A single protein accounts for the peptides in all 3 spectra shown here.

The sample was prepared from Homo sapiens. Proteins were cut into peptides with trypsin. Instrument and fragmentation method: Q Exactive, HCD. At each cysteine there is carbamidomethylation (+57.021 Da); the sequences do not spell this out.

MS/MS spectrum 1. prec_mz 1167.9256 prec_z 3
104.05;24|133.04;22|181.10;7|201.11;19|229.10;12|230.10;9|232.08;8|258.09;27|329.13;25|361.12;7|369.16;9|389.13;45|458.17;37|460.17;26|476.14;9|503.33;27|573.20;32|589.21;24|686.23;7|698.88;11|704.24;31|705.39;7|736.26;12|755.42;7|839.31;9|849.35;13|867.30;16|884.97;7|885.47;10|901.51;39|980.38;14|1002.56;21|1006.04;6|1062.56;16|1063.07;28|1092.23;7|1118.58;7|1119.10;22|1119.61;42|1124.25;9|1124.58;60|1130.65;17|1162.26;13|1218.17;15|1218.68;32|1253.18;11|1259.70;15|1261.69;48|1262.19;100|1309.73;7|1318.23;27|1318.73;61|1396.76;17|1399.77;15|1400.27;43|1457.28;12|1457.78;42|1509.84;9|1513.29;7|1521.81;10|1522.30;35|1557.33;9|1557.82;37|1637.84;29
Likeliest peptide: MPCAEDYLSVVLNQLCVLHEKTPVSDRVTK
Certainty: high, 99%
Also possible: none
Fragment annotation:
104.05;24 [imm M]|133.04;22 [imm C(cam)]|181.10;7 [unassigned]|201.11;19 [a2]|229.10;12 [b2]|230.10;9 [int. PC-CO]|232.08;8 [int. CA]|258.09;27 [int. PC]|329.13;25 [int. PCA]|361.12;7 [int. CAE]|369.16;9 [unassigned]|389.13;45 [b3]|458.17;37 [int. PCAE]|460.17;26 [b4]|476.14;9 [int. CAED]|503.33;27 [y4]|573.20;32 [int. PCAED]|589.21;24 [b5]|686.23;7 [b6-H2O]|698.88;11 [y12(2+)]|704.24;31 [b6]|705.39;7 [y6]|736.26;12 [int. PCAEDY]|755.42;7 [y13(2+)]|839.31;9 [a7]|849.35;13 [unassigned]|867.30;16 [b7]|884.97;7 [y15(2+)]|885.47;10 [y15(2+) 13C]|901.51;39 [y8]|980.38;14 [b8]|1002.56;21 [y9]|1006.04;6 [unassigned]|1062.56;16 [y18(2+)]|1063.07;28 [y18(2+) 13C]|1092.23;7 [unassigned]|1118.58;7 [unassigned]|1119.10;22 [y19(2+)]|1119.61;42 [y19(2+) 13C]|1124.25;9 [y29(3+)]|1124.58;60 [unassigned]|1130.65;17 [y10]|1162.26;13 [precursor-NH3(3+)]|1218.17;15 [y21(2+)]|1218.68;32 [y21(2+) 13C]|1253.18;11 [y22-NH3(2+)]|1259.70;15 [y11]|1261.69;48 [y22(2+)]|1262.19;100 [y22(2+) 13C]|1309.73;7 [y23-NH3(2+)]|1318.23;27 [y23(2+)]|1318.73;61 [y23(2+) 13C]|1396.76;17 [y12]|1399.77;15 [y24(2+)]|1400.27;43 [y24(2+) 13C]|1457.28;12 [y25(2+)]|1457.78;42 [unassigned]|1509.84;9 [y13]|1513.29;7 [y26-NH3(2+)]|1521.81;10 [y26(2+)]|1522.30;35 [unassigned]|1557.33;9 [y27(2+)]|1557.82;37 [unassigned]|1637.84;29 [unassigned]

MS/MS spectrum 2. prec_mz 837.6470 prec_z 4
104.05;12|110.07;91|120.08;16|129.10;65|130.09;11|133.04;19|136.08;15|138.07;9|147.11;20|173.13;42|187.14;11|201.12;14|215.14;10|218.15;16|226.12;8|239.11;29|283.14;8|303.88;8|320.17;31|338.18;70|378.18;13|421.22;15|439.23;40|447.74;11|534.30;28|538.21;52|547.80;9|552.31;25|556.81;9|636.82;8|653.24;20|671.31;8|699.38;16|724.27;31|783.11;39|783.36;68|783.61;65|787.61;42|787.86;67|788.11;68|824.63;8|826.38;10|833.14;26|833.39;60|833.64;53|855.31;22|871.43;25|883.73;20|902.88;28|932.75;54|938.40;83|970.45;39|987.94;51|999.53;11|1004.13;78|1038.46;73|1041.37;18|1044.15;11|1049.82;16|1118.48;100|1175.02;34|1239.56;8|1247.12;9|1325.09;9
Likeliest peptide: SLHTLFGDKLCTVATLRETYGEMADCCAK
Certainty: high, 99%
Also possible: none
Fragment annotation:
104.05;12 [imm M]|110.07;91 [imm H]|120.08;16 [imm F]|129.10;65 [y1-H2O]|130.09;11 [y1-NH3]|133.04;19 [imm C(cam)]|136.08;15 [imm Y]|138.07;9 [unassigned]|147.11;20 [y1]|173.13;42 [a2]|187.14;11 [int. TL-CO]|201.12;14 [b2]|215.14;10 [int. TL]|218.15;16 [y2]|226.12;8 [unassigned]|239.11;29 [int. HT]|283.14;8 [unassigned]|303.88;8 [unassigned]|320.17;31 [b3-H2O]|338.18;70 [b3]|378.18;13 [y3]|421.22;15 [b4-H2O]|439.23;40 [b4]|447.74;11 [unassigned]|534.30;28 [b5-H2O]|538.21;52 [y4]|547.80;9 [b10-H2O(2+)]|552.31;25 [b5]|556.81;9 [b10(2+)]|636.82;8 [b11(2+)]|653.24;20 [y5]|671.31;8 [unassigned]|699.38;16 [b6]|724.27;31 [y6]|783.11;39 [unassigned]|783.36;68 [unassigned]|783.61;65 [unassigned]|787.61;42 [y27(4+)]|787.86;67 [y27(4+) 13C]|788.11;68 [y27(4+) 13C2]|824.63;8 [unassigned]|826.38;10 [y21(3+)]|833.14;26 [precursor-H2O(4+)]|833.39;60 [precursor-NH3(4+)]|833.64;53 [precursor-NH3(4+) 13C]|855.31;22 [y7]|871.43;25 [b8]|883.73;20 [y23(3+)]|902.88;28 [y15(2+)]|932.75;54 [y24(3+)]|938.40;83 [y16(2+)]|970.45;39 [y25(3+)]|987.94;51 [y17(2+)]|999.53;11 [b9]|1004.13;78 [y26(3+)]|1038.46;73 [y18(2+)]|1041.37;18 [y9]|1044.15;11 [b27(3+)]|1049.82;16 [y27(3+)]|1118.48;100 [y19(2+)]|1175.02;34 [y20(2+)]|1239.56;8 [unassigned]|1247.12;9 [b22(2+)]|1325.09;9 [y23(2+)]

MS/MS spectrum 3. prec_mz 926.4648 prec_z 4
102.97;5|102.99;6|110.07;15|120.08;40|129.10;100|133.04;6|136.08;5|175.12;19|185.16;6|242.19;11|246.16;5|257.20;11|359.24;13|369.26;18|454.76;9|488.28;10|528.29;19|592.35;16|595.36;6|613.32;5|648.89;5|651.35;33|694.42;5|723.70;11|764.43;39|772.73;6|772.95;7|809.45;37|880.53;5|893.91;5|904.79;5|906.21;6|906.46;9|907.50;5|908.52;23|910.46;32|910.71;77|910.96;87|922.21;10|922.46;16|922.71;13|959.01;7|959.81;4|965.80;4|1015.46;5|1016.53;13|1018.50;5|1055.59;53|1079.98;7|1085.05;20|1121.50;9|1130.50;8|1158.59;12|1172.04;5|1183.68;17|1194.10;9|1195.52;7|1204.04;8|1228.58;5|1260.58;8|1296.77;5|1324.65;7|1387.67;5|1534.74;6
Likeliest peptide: LVRPEVDVM[Oxidation]CTAFHDNEETFLKKYLYEIAR
Certainty: high, 99%
Also possible: none
Fragment annotation:
102.97;5 [unassigned]|102.99;6 [unassigned]|110.07;15 [imm H]|120.08;40 [imm F]|129.10;100 [unassigned]|133.04;6 [imm C(cam)]|136.08;5 [imm Y]|175.12;19 [y1]|185.16;6 [a2]|242.19;11 [int. LK]|246.16;5 [y2]|257.20;11 [int. KK]|359.24;13 [y3]|369.26;18 [b3]|454.76;9 [b8(2+)]|488.28;10 [y4]|528.29;19 [y8(2+)]|592.35;16 [y9(2+)]|595.36;6 [b5]|613.32;5 [unassigned]|648.89;5 [y10(2+)]|651.35;33 [y5]|694.42;5 [b6]|723.70;11 [y17(3+)]|764.43;39 [y6]|772.73;6 [y18(3+)]|772.95;7 [y12(2+)]|809.45;37 [b7]|880.53;5 [a8]|893.91;5 [b15(2+)]|904.79;5 [unassigned]|906.21;6 [unassigned]|906.46;9 [unassigned]|907.50;5 [unassigned]|908.52;23 [b8]|910.46;32 [y7-NH3]|910.71;77 [unassigned]|910.96;87 [unassigned]|922.21;10 [precursor-NH3(4+)]|922.46;16 [precursor-NH3(4+) 13C]|922.71;13 [precursor-NH3(4+) 13C2]|959.01;7 [y15(2+)]|959.81;4 [unassigned]|965.80;4 [unassigned]|1015.46;5 [b17(2+)]|1016.53;13 [y16(2+)]|1018.50;5 [unassigned]|1055.59;53 [y8]|1079.98;7 [b18(2+)]|1085.05;20 [y17(2+)]|1121.50;9 [b19-H2O(2+)]|1130.50;8 [b19(2+)]|1158.59;12 [y18(2+)]|1172.04;5 [unassigned]|1183.68;17 [y9]|1194.10;9 [y19(2+)]|1195.52;7 [b20-NH3(2+)]|1204.04;8 [b20(2+)]|1228.58;5 [unassigned]|1260.58;8 [b21(2+)]|1296.77;5 [y10]|1324.65;7 [unassigned]|1387.67;5 [b12]|1534.74;6 [b13]

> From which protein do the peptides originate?
Albumin (ALB, P02768).

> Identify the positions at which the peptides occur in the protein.
SLHTLFGDKLCTVATLRETYGEMADCCAK (89-117), LVRPEVDVMCTAFHDNEETFLKKYLYEIAR (139-168), MPCAEDYLSVVLNQLCVLHEKTPVSDRVTK (470-499).

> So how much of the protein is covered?
89 of 609 residues covered (15%).